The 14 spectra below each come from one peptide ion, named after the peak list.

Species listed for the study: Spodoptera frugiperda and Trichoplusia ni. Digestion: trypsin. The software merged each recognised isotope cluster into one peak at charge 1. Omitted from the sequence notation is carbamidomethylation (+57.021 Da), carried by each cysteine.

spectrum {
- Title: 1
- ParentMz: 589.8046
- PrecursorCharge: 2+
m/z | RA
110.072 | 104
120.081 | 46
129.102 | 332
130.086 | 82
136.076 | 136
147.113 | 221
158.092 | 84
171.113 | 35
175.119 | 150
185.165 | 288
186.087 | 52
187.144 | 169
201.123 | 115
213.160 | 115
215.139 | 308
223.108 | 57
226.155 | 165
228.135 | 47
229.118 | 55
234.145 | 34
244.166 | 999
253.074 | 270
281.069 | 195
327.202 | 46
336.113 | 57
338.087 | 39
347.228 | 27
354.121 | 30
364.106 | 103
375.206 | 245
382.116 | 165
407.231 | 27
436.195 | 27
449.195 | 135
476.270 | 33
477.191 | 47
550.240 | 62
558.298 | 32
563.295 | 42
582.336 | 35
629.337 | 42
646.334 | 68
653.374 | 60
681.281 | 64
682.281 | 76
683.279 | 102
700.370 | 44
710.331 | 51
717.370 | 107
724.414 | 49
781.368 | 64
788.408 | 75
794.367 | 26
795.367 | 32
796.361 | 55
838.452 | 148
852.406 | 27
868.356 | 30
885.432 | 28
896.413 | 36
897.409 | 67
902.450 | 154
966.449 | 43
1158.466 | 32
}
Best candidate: VLNAAM[Oxidation]QM[Oxidation]LR - very likely
Marked peaks: y1-NH3+ 158.09 | y1+ 175.12 | a2+ 185.17 | b2+ 213.16 | b3+ 327.20 | y4+ 563.30 | y5-CH4SO+ 646.33 | y5+ 710.33 | y6-CH4SO+ 717.37 | y6+ 781.37 | y7-CH4SO+ 788.41 | y7+ 852.41 | y8-CH4SO+ 902.45 | y8+ 966.45

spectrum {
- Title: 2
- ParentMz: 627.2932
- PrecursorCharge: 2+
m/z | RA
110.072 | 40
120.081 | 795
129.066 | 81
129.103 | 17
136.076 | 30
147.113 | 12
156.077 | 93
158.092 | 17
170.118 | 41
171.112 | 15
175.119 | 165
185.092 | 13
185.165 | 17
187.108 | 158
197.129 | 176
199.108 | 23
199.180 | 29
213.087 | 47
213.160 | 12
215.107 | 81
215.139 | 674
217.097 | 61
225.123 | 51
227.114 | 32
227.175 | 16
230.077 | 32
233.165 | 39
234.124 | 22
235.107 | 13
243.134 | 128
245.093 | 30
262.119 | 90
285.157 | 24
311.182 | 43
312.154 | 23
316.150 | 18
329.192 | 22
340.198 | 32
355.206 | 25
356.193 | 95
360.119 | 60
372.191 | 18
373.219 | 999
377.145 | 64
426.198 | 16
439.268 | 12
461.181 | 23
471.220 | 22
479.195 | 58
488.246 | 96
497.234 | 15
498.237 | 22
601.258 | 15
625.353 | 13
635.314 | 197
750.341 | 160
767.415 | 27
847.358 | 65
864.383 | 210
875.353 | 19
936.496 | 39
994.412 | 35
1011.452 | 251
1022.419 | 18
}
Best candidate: EIFNDFDPTR - near certain
Marked peaks: F immonium 120.08 | y1-NH3+ 158.09 | internal PT-CO 171.11 | y1+ 175.12 | internal DP-CO 185.09 | internal PT 199.11 | internal DP 213.09 | a2+ 215.14 | b2-H2O+ 225.12 | internal ND 230.08 | internal FN-CO 234.12 | b2+ 243.13 | internal FN 262.12 | y3-H2O+ 355.21 | y3-NH3+ 356.19 | b3-H2O+ 372.19 | y3+ 373.22 | internal FND 377.15 | y4-NH3+ 471.22 | y4+ 488.25 | b5-H2O+ 601.26 | y5+ 635.31 | y6+ 750.34 | y7-NH3+ 847.36 | y7+ 864.38 | y8+ 1011.45

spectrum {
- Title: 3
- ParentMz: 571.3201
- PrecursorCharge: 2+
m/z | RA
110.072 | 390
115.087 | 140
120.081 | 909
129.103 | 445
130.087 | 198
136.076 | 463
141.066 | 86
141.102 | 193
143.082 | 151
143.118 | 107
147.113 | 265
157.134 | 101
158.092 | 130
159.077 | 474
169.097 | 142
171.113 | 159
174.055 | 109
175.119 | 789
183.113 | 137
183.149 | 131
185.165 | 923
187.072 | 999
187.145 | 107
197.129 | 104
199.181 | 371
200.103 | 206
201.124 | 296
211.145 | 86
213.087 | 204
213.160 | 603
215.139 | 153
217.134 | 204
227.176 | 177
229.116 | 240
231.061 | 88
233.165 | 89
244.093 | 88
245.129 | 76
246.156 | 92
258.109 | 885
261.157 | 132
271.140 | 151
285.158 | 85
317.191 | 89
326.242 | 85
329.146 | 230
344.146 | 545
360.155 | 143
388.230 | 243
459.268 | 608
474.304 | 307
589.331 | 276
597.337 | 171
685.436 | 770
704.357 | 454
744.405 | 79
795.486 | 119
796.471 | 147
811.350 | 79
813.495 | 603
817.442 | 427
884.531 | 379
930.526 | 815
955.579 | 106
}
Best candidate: DAAAQLLAAAAR - near certain
Marked peaks: y1-NH3+ 158.09 | a2+ 159.08 | y1+ 175.12 | b2+ 187.07 | y2+ 246.16 | b3+ 258.11 | internal AAQ 271.14 | internal AAAA 285.16 | y3+ 317.19 | b4+ 329.15 | y4+ 388.23 | y5+ 459.27 | y7+ 685.44 | y8-NH3+ 796.47 | y8+ 813.50 | y9+ 884.53

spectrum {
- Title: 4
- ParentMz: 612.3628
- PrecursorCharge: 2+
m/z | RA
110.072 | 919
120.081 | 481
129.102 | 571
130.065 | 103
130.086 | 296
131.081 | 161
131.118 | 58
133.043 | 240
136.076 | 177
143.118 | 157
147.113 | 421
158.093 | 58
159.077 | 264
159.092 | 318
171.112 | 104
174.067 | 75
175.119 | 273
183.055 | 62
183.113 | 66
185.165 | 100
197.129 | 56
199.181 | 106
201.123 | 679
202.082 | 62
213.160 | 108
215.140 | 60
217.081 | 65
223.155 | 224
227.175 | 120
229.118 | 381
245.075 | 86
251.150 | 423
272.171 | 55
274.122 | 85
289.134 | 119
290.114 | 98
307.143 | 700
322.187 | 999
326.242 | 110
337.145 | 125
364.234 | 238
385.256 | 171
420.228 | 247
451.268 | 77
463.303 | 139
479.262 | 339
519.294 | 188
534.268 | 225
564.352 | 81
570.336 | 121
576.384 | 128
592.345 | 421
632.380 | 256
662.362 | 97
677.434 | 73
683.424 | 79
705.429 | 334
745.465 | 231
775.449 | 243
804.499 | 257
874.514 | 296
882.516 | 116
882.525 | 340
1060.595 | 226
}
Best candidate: DLLHLIVLCK - near certain
Marked peaks: H immonium 110.07 | y1-H2O+ 129.10 | y1-NH3+ 130.09 | C(cam) immonium 133.04 | y1+ 147.11 | internal IV-CO 185.17 | internal LL-CO 199.18 | a2+ 201.12 | internal IV 213.16 | internal LH-CO 223.16 | internal LL 227.18 | b2+ 229.12 | internal LH 251.15 | internal LC 274.12 | y2-H2O+ 289.13 | y2-NH3+ 290.11 | y2+ 307.14 | internal LIV 326.24 | internal LLH 364.23 | y3+ 420.23 | a4+ 451.27 | internal HLIV 463.30 | b4+ 479.26 | y4+ 519.29 | a5+ 564.35 | b5+ 592.35 | y5+ 632.38 | a6+ 677.43 | b6+ 705.43 | y6+ 745.47 | b7+ 804.50 | y7+ 882.53

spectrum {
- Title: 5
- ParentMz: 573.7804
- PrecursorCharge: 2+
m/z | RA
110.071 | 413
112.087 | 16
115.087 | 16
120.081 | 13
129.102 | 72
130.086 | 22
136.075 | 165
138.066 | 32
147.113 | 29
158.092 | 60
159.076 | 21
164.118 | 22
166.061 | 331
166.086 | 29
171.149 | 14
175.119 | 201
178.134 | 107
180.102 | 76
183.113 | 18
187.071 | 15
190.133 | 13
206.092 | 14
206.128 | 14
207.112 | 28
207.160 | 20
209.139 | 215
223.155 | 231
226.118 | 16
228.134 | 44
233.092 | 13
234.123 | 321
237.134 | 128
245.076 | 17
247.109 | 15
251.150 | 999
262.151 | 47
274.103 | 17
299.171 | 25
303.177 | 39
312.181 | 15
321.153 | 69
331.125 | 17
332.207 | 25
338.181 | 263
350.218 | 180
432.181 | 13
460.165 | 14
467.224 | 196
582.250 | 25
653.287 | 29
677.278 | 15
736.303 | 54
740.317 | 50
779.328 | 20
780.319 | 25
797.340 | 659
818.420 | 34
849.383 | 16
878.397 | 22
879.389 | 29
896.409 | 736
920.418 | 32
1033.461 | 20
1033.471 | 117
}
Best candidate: LHVGSADEYR - near certain
Marked peaks: H immonium 110.07 | R-NH3 immonium 112.09 | Y immonium 136.08 | y1-NH3+ 158.09 | internal SA 159.08 | y1+ 175.12 | internal AD 187.07 | internal HV-CO 209.14 | a2+ 223.16 | internal HV 237.13 | internal DE 245.08 | b2+ 251.15 | internal SAD 274.10 | y2-NH3+ 321.15 | internal GSAD 331.13 | b3-H2O+ 332.21 | y2+ 338.18 | b3+ 350.22 | y3+ 467.22 | y4+ 582.25 | y5+ 653.29 | y6+ 740.32 | y7-H2O+ 779.33 | y7-NH3+ 780.32 | y7+ 797.34 | y8-H2O+ 878.40 | y8-NH3+ 879.39 | y8+ 896.41 | y9+ 1033.47

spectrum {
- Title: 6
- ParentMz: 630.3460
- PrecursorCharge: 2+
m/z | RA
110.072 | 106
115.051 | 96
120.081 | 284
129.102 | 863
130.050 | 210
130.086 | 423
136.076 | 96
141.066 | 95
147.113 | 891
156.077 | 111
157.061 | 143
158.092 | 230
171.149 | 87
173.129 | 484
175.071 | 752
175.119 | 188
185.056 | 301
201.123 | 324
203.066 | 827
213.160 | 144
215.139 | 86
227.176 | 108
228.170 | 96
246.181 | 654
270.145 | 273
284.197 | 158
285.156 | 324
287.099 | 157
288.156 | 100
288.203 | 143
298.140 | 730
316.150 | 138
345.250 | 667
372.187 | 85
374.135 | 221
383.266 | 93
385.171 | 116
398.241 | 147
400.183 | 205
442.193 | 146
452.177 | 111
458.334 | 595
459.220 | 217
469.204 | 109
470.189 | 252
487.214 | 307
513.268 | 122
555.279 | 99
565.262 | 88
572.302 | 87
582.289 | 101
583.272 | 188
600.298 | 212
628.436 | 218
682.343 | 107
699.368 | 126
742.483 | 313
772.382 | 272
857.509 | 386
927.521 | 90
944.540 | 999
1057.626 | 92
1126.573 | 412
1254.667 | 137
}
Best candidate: DSLSDNGIIVVK - near certain
Marked peaks: y1-H2O+ 129.10 | y1-NH3+ 130.09 | y1+ 147.11 | internal SL-CO 173.13 | a2+ 175.07 | b2-H2O+ 185.06 | internal SL 201.12 | b2+ 203.07 | internal IV 213.16 | internal II 227.18 | y2-H2O+ 228.17 | y2+ 246.18 | internal GII 284.20 | internal NGI 285.16 | internal DNG 287.10 | a3+ 288.16 | b3-H2O+ 298.14 | b3+ 316.15 | y3+ 345.25 | internal GIIV 383.27 | b4-H2O+ 385.17 | internal NGII 398.24 | internal DNGI 400.18 | y4+ 458.33 | y6+ 628.44 | y7+ 742.48 | y8+ 857.51 | y9-NH3+ 927.52 | y9+ 944.54 | y10+ 1057.63

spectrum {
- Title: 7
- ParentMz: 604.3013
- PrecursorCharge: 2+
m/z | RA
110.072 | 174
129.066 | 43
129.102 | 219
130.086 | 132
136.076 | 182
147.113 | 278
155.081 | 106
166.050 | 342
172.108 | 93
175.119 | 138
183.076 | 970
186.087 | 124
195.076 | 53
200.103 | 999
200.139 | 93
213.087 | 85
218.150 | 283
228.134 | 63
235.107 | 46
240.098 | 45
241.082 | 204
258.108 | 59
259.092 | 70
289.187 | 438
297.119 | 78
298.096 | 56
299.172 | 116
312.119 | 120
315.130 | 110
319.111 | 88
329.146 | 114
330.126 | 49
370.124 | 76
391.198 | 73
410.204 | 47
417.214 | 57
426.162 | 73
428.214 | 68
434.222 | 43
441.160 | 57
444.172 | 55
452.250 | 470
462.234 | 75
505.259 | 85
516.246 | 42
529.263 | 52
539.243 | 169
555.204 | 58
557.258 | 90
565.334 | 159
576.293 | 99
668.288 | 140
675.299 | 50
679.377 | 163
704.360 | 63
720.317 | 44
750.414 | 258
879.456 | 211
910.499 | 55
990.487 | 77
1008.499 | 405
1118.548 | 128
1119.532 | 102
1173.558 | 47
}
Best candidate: AQEEANLYAAK - near certain
Marked peaks: y1-H2O+ 129.10 | y1-NH3+ 130.09 | Y immonium 136.08 | y1+ 147.11 | a2+ 172.11 | b2-NH3+ 183.08 | internal AN 186.09 | b2+ 200.10 | y2-H2O+ 200.14 | y2+ 218.15 | internal NL 228.13 | internal YA 235.11 | internal QE-H2O 240.10 | internal EE-H2O 241.08 | internal QE 258.11 | internal EE 259.09 | y3+ 289.19 | internal EAN-H2O 297.12 | internal ANL 299.17 | b3-NH3+ 312.12 | internal EAN 315.13 | b3+ 329.15 | internal NLY 391.20 | internal EANL 428.21 | b4-NH3+ 441.16 | internal EEAN 444.17 | y4+ 452.25 | internal ANLY 462.23 | y5+ 565.33 | y6+ 679.38 | y7+ 750.41 | y8+ 879.46 | y9-H2O+ 990.49 | y9+ 1008.50 | y10-H2O+ 1118.55 | y10-NH3+ 1119.53

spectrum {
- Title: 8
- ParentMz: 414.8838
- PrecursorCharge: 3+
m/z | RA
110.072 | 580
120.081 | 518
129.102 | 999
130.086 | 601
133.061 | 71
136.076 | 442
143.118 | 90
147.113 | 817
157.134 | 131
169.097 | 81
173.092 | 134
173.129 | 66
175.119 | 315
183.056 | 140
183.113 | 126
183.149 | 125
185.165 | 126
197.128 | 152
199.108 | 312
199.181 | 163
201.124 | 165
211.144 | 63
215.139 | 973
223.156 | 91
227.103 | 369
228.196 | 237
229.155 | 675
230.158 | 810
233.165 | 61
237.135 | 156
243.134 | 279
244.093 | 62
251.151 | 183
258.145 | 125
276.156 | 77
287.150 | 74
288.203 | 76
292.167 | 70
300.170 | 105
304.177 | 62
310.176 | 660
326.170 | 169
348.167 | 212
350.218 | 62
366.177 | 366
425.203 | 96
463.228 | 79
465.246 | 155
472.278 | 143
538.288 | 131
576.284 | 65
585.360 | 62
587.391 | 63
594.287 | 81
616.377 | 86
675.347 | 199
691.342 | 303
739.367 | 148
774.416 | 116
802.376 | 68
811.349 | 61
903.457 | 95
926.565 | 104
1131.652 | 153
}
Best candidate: LEPEVHLDYK - near certain
Marked peaks: H immonium 110.07 | y1-H2O+ 129.10 | y1-NH3+ 130.09 | Y immonium 136.08 | y1+ 147.11 | a2+ 215.14 | b2+ 243.13 | y2-H2O+ 292.17 | y2+ 310.18 | internal PEV 326.17 | internal EVH-H2O 348.17 | internal VHL 350.22 | internal EVH 366.18 | y3+ 425.20 | internal PEVH 463.23 | internal VHLD 465.25 | y4+ 538.29 | y5+ 675.35 | internal PEVHLD 691.34 | y6+ 774.42 | y7+ 903.46

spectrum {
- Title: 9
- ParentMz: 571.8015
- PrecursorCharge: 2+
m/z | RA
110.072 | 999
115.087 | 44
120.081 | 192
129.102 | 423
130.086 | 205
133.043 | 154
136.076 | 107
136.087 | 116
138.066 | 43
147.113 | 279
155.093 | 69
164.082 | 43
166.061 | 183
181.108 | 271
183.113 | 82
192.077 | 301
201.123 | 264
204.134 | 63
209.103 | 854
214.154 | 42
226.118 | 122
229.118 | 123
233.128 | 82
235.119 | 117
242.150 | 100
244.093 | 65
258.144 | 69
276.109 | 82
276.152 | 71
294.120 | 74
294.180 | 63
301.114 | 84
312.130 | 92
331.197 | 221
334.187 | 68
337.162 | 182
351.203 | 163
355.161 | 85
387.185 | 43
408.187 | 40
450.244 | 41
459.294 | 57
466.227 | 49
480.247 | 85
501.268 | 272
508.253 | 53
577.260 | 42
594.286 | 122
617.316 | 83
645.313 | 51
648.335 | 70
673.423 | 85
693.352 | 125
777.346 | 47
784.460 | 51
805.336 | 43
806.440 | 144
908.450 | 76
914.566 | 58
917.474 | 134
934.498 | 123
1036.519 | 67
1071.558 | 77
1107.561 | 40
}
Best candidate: AHQLVNEGFK - near certain
Marked peaks: H immonium 110.07 | F immonium 120.08 | y1-H2O+ 129.10 | y1-NH3+ 130.09 | y1+ 147.11 | a2+ 181.11 | b2+ 209.10 | internal QL-CO 214.15 | internal QL 242.15 | internal NE 244.09 | y2+ 294.18 | internal NEG 301.11 | b3+ 337.16 | y3+ 351.20 | b4+ 450.24 | y4+ 480.25 | y5-NH3+ 577.26 | y5+ 594.29 | y6+ 693.35 | y7+ 806.44 | y8-NH3+ 917.47 | y8+ 934.50 | y9+ 1071.56

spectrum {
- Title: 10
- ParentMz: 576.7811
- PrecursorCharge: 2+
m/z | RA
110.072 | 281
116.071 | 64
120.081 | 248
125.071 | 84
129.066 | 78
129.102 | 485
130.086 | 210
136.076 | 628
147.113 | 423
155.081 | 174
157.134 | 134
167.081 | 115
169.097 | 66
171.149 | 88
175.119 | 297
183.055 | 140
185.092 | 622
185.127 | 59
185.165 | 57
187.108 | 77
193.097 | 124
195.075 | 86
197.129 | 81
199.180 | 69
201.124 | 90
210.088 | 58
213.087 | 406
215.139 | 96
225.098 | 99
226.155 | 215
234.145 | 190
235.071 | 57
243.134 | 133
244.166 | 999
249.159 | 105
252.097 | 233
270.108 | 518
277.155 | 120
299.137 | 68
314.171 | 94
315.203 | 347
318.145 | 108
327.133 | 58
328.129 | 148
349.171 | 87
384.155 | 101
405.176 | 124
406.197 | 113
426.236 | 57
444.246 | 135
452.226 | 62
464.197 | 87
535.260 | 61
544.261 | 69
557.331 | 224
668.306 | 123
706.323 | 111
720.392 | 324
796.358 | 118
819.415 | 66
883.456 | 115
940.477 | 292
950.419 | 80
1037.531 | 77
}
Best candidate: DPGYYLEAPK - near certain
Marked peaks: y1-H2O+ 129.10 | y1-NH3+ 130.09 | Y immonium 136.08 | y1+ 147.11 | internal PG 155.08 | internal AP 169.10 | a2+ 185.09 | b2-H2O+ 195.08 | b2+ 213.09 | internal LE-CO 215.14 | y2-H2O+ 226.16 | internal LE 243.13 | y2+ 244.17 | internal YL-CO 249.16 | b3-H2O+ 252.10 | b3+ 270.11 | internal YL 277.16 | internal YY-CO 299.14 | internal LEA 314.17 | y3+ 315.20 | internal PGY 318.15 | internal YY 327.13 | internal GYY 384.16 | internal YLE 406.20 | y4-H2O+ 426.24 | y4+ 444.25 | y5+ 557.33 | y6+ 720.39 | y7+ 883.46 | y8+ 940.48 | y9+ 1037.53

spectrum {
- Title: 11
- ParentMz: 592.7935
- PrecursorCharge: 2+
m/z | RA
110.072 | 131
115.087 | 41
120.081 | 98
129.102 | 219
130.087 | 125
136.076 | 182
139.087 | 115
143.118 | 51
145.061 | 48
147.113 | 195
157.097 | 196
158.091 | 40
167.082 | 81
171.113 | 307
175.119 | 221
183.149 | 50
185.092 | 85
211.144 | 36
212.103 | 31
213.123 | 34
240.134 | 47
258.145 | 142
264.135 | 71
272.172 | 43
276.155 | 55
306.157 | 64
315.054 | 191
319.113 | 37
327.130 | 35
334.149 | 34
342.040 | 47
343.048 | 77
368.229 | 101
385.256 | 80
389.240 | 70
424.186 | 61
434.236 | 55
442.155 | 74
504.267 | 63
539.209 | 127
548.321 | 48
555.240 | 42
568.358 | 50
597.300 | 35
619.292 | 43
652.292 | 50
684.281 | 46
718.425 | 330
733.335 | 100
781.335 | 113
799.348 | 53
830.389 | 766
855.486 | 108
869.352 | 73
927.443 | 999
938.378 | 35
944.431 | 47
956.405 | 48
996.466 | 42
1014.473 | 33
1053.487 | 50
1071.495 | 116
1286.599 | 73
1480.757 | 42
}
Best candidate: IGSPPNDDLEK - near certain
Marked peaks: y1-H2O+ 129.10 | y1-NH3+ 130.09 | a2+ 143.12 | internal GS 145.06 | y1+ 147.11 | internal SP-CO 157.10 | internal SP-H2O 167.08 | b2+ 171.11 | internal SP 185.09 | internal PN 212.10 | b3-H2O+ 240.13 | b3+ 258.15 | y2+ 276.16 | internal PND 327.13 | y3+ 389.24 | internal PPND 424.19 | b5-H2O+ 434.24 | internal PNDD 442.16 | y4+ 504.27 | internal PPNDD 539.21 | internal PNDDL 555.24 | y5+ 619.29 | internal PPNDDL 652.29 | internal PNDDLE 684.28 | y6+ 733.34 | y7+ 830.39 | y8+ 927.44 | y9-H2O+ 996.47 | y9+ 1014.47 | y10-H2O+ 1053.49 | y10+ 1071.50

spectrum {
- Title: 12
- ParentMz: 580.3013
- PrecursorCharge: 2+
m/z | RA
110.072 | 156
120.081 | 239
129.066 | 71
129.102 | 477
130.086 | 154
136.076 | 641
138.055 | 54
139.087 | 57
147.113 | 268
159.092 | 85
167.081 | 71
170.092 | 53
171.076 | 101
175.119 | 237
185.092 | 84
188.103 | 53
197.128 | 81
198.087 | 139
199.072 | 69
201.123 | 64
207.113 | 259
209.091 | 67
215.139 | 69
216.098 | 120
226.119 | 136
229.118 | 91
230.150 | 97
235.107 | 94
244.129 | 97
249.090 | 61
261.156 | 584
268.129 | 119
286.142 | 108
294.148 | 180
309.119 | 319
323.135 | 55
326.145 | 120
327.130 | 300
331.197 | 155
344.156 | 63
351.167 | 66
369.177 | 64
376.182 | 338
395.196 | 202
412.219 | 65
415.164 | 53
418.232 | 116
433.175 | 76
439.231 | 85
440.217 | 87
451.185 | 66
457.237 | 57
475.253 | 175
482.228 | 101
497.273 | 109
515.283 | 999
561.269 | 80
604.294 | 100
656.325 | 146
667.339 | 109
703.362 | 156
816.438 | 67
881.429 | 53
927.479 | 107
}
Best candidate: QSQIVEVNDK - near certain
Marked peaks: y1-H2O+ 129.10 | y1-NH3+ 130.09 | y1+ 147.11 | a2+ 188.10 | b2-H2O+ 198.09 | b2-NH3+ 199.07 | b2+ 216.10 | y2-H2O+ 244.13 | b3-H2O+ 326.15 | b3-NH3+ 327.13 | b3+ 344.16 | y3+ 376.18 | b4-H2O+ 439.23 | b4-NH3+ 440.22 | b4+ 457.24 | y4+ 475.25 | y5+ 604.29 | b6-H2O+ 667.34 | y6+ 703.36 | y7+ 816.44 | b8-NH3+ 881.43 | y8-NH3+ 927.48

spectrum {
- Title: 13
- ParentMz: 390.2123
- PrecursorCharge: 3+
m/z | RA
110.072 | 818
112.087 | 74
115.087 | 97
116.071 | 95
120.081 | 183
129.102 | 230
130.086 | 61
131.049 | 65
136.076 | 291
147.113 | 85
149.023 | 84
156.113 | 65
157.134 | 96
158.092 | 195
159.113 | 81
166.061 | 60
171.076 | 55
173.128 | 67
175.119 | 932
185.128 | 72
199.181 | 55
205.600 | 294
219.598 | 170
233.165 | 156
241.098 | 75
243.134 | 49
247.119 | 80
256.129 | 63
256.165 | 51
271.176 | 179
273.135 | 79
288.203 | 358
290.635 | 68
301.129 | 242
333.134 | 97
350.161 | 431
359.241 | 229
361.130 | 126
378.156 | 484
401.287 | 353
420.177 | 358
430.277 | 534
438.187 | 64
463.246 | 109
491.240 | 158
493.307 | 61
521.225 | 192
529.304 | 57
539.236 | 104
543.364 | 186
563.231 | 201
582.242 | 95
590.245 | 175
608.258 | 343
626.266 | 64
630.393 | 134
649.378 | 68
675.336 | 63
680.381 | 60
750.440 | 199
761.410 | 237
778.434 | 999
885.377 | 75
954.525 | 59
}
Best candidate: HYHTSLAALR - near certain
Marked peaks: H immonium 110.07 | R-NH3 immonium 112.09 | Y immonium 136.08 | internal LA-CO 157.13 | y1-NH3+ 158.09 | y1+ 175.12 | internal LA 185.13 | b3++ 219.60 | internal LAA 256.17 | y2-NH3+ 271.18 | a2+ 273.14 | y2+ 288.20 | b2+ 301.13 | y3+ 359.24 | b3-H2O+ 420.18 | y4+ 430.28 | b3+ 438.19 | b4-H2O+ 521.23 | b4+ 539.24 | y5+ 543.36 | b5-H2O+ 608.26 | b5+ 626.27 | y6+ 630.39

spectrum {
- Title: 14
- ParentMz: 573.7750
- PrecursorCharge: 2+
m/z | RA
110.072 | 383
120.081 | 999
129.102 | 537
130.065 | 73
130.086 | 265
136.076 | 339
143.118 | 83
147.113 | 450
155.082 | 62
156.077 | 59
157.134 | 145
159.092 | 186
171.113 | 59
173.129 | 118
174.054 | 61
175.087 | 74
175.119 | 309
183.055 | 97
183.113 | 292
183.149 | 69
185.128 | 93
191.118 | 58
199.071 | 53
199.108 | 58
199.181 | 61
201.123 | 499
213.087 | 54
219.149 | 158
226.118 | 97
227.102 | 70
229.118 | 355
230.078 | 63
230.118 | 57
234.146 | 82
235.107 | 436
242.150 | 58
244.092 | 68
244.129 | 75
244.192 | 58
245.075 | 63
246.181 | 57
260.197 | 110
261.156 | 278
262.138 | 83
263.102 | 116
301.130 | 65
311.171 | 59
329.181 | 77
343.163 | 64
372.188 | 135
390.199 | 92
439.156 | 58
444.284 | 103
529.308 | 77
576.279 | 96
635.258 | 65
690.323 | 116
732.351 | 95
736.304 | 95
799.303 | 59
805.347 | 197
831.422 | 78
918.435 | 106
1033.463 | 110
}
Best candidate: LDIDNWENK - near certain
Marked peaks: y1-H2O+ 129.10 | y1-NH3+ 130.09 | y1+ 147.11 | W immonium 159.09 | a2+ 201.12 | b2+ 229.12 | y2-NH3+ 244.13 | y2+ 261.16 | internal IDN 343.16 | y3-H2O+ 372.19 | y3+ 390.20 | y4+ 576.28 | y5+ 690.32 | y6+ 805.35 | y7+ 918.44 | y8+ 1033.46